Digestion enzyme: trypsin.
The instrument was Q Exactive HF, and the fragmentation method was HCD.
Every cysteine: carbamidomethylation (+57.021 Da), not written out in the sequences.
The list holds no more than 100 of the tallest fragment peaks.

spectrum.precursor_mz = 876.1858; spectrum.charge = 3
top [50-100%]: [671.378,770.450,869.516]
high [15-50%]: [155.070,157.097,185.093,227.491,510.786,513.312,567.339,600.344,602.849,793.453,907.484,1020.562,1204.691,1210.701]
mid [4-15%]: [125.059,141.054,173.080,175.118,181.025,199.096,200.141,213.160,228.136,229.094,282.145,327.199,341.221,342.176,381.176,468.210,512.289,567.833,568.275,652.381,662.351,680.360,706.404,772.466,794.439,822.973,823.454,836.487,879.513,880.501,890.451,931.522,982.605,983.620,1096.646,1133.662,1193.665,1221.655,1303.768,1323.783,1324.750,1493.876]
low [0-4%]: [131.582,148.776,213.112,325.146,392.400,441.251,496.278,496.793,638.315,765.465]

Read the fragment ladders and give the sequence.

With a charge of 3+, the precursor at m/z 876.1858 amounts to 2625.536 Da as a neutral molecule.

y series, C-terminal end first, starting from the mass of water plus a proton (19.018):
y1 175.118: +156.100 = R
y? 513.312: +338.194 = a stretch that the mass alone does not identify
y? 600.344: +87.032 = S
y? 671.378: +71.034 = A
y? 770.450: +99.072 = V
y? 869.516: +99.066 = V
y? 982.605: +113.089 = L/I
y? 1096.646: +114.041 = N
y? 1210.701: +114.055 = N
y? 1323.783: +113.082 = L/I
y? 1493.876: +170.093 = a gap (could be A + V, or G + L/I, in either order)
Going from the last y ion to the whole peptide (MH+): 1132.67 = a stretch that the mass alone does not identify

Reading from the N-terminal end, the b series starts at a proton (1.007):
b2 185.093: +184.086 = a gap (could be P + S, in either order)
b3 282.145: +97.052 = P
b? 468.210: +186.065 = a gap (could be W, or A + D, or E + G, in either order)
b? 680.360: +212.150 = a gap (could be L/I + V, in either order)
b? 793.453: +113.093 = L/I
b? 907.484: +114.031 = N
b? 1020.562: +113.078 = L/I
b? 1133.662: +113.100 = L/I
b? 1204.691: +71.029 = A
b? 1303.768: +99.077 = V

Sequence with mass gaps: [gap 184.086]P[gap 186.065][gap 212.150]LNLLAVLNNLVVAS[gap 338.194]R. Read L as L or I.

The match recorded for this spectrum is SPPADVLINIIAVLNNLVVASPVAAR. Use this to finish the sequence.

SP accounts for the 184.086 gap (calc. 184.085).
AD accounts for the 186.065 gap (calc. 186.064).
VL accounts for the 212.150 gap (calc. 212.152).
PVAA accounts for the 338.194 gap (calc. 338.195).
The whole peptide comes to 2625.522 Da, against 2625.536 measured.

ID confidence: good
Peak annotations: a2+ = 157.097; y1+ = 175.118; b2+ = 185.093; int(IN-CO) = 200.141; int(VL) = 213.160; int(IN) = 228.136; int(NN) = 229.094; b3+ = 282.145; int(LIN) = 341.221; int(LNN) = 342.176; int(PPAD) = 381.176; b5+ = 468.210; y5-NH3+ = 496.278; y5+ = 513.312; y6+ = 600.344; b7-H2O+ = 662.351; y7+ = 671.378; b7+ = 680.360; y8+ = 770.450; b8+ = 793.453; y9+ = 869.516; b9-NH3+ = 890.451; b9+ = 907.484; y10+ = 982.605; b10+ = 1020.562; y11+ = 1096.646; b11+ = 1133.662; y12-NH3+ = 1193.665; b12+ = 1204.691; y12+ = 1210.701; b13+ = 1303.768; y13+ = 1323.783; y15+ = 1493.876